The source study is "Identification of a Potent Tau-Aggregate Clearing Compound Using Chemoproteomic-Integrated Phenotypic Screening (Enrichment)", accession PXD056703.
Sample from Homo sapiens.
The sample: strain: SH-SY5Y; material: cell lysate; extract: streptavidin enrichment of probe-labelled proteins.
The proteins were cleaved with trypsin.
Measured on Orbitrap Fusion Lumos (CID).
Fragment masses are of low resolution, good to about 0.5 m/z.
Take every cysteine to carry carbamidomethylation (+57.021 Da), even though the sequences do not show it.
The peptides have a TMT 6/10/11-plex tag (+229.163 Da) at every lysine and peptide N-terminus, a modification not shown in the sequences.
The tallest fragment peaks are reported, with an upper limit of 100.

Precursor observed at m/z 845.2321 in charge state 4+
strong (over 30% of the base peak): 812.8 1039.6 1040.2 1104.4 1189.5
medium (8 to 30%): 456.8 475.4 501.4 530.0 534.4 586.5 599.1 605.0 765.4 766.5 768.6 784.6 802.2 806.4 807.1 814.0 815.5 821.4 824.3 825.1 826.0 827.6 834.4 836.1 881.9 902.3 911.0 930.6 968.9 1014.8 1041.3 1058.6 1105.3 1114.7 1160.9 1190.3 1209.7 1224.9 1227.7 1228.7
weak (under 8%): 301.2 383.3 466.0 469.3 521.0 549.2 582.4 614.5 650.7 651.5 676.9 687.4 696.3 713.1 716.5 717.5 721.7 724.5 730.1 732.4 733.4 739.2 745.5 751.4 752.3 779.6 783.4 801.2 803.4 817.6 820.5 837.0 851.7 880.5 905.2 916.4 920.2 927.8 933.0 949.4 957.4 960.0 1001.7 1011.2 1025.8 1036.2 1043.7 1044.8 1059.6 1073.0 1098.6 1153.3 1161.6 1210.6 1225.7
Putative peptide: APALGGSFAGLEPMGLLWALEPEKPLVR
Match probability: 90%
Matched intensity: 19%
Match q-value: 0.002
Precursor neutral mass: 3376.899 Da
Order taken from the database: P2-A3, G5-S7, P13-L20, P22-R28
Interpreted peaks: y7(2+) = 534.4; y8(2+) = 599.1; y16(2+) = 1039.6; y17(2+) = 1104.4; y18(2+) = 1160.9; y19(2+) = 1189.5; y20(2+) = 1224.9; b1 = 301.2; b3 = 469.3; b4 = 582.4; b7 = 783.4; b8 = 930.6; b9 = 1001.7; b10 = 1058.6; b10 iso1 = 1059.6